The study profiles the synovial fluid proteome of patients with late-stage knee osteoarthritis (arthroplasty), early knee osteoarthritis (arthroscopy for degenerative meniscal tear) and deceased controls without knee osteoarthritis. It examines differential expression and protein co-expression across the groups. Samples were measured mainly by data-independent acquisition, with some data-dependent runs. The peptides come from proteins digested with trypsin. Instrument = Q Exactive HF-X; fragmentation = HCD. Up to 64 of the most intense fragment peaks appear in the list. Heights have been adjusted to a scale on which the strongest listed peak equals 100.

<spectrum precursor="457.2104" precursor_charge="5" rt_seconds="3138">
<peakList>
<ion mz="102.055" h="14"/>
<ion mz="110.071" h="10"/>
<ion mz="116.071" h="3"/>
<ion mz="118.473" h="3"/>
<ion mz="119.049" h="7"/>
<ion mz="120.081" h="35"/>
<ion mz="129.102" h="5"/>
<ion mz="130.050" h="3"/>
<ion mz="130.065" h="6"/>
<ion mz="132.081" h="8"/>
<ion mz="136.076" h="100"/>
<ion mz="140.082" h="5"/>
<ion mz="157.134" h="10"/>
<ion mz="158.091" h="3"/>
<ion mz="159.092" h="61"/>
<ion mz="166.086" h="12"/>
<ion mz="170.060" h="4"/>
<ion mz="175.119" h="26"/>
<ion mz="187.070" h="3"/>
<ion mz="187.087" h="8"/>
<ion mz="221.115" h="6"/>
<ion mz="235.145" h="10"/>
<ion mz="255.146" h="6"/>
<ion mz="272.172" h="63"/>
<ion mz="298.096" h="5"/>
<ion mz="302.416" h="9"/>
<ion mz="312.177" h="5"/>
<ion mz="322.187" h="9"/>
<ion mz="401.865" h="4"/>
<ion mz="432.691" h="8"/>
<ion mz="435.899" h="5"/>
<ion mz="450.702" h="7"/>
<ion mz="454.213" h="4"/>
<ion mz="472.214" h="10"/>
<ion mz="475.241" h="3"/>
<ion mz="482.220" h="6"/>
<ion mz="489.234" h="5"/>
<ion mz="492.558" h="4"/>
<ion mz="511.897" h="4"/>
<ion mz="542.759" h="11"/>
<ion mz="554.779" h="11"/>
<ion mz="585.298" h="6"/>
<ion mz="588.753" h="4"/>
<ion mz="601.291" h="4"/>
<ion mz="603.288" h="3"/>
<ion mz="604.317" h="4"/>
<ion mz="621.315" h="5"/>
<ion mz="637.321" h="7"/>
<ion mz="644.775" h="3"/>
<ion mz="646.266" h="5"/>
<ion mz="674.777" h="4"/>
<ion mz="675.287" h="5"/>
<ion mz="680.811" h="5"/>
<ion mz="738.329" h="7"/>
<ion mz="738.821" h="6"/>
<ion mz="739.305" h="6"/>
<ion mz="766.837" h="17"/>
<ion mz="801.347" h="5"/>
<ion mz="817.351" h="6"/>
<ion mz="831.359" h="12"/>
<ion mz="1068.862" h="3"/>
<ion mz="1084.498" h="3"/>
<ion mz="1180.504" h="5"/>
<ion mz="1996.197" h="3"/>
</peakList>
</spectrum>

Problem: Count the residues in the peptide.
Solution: A total of 18 residues.

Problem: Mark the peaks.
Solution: 175.119 -> y(1)+ +R, 272.172 -> y(2)+ +P, 621.315 -> y(4)+ +YW, 322.187 -> b(3)+ +AIH, 482.220 -> b(4)+ +C(cam), 542.759 -> b(9)++, 680.811 -> b(11)++ +FE, 454.213 -> b(11)+++, 738.329 -> b(12)++ +N(deam), 492.558 -> b(12)+++, 766.837 -> b(13)++ +G, 831.359 -> b(14)++ +E, 158.091 -> y(1)-NH3+, 255.146 -> y(2)-NH3+, 221.115 -> y(3)-NH3++, 1180.504 -> y(9)-H2O+, 157.134 -> a(2)+, 187.070 -> internal GE, 298.096 -> internal HC(cam), 102.055 -> E immonium, 110.071 -> H immonium, 120.081 -> F immonium, 136.076 -> Y immonium, 159.092 -> W immonium

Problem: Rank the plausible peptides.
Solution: AIHC(cam)PRPHDFEN(deam)GEYWPR (98%)